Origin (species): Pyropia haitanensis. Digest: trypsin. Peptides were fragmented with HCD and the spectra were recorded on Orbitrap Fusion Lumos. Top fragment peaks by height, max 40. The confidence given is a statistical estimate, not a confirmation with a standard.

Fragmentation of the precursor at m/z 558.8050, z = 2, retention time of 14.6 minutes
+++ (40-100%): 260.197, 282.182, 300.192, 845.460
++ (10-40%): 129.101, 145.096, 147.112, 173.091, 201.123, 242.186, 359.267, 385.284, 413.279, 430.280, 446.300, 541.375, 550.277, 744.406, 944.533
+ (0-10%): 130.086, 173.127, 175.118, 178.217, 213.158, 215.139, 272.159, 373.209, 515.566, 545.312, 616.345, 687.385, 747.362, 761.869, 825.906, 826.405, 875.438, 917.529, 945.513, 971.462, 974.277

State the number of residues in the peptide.
Length: 12 residues.

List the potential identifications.
1. TAVTGAADGVVR (prob. 99%)

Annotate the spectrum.
ion	m/z
y9	845.46
y8	744.41
b2	173.09
a2	145.10
y4	430.28
y10	944.53
y6	616.35
b3	272.16
y7	687.39
y5	545.31
b4	373.21
y1	175.12